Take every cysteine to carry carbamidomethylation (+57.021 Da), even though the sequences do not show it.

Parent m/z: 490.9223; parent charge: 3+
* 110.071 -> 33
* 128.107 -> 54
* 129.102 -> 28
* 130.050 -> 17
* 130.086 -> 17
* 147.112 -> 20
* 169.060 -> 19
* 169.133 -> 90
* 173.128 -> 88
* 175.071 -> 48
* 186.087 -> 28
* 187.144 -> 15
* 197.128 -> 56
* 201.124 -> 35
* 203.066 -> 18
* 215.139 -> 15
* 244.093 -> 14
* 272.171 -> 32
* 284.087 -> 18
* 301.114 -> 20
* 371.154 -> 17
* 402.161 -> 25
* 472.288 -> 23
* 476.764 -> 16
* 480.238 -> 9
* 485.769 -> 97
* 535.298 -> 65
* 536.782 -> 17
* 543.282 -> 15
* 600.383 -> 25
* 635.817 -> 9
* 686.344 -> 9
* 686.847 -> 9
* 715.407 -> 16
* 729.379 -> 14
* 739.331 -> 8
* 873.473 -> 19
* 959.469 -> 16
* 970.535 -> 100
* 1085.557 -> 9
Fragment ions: y2 +PR (272.171), y4 +SL (472.288), y5 +K (600.383), y6 +D (715.407), y8 +GT (873.473), y9 +P (970.535), y9++ (485.769), y10 +D (1085.557), y10++ (543.282), y12++ +GQ (635.817), y13++ +T (686.344), b2 +VT (201.124), y9-H2O++ (476.764), b8-NH3 (739.331), a2 (173.128), int GQ (186.087), int QD (244.093), int GQD (301.114), int DPGT (371.154), int TGQD (402.161), y13++ isotope (686.847)
Rank 1: VTGQDPGTDKSLPR
Posterior probability: 99%
Other possibilities: none in contention
Mods: none | Chemical formula: C61H103N19O23 | Cleavages seen: 9 of 13 | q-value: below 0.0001 | Measured neutral mass: 1469.745 Da

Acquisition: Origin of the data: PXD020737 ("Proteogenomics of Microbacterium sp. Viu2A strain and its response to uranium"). Organism(s): Microbacterium sp. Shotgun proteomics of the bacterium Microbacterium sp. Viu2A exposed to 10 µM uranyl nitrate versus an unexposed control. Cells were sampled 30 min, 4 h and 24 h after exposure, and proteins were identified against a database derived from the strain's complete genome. Sample details: strain: Viu2A. Peptides were generated by digestion with trypsin. The instrument used was Q Exactive HF.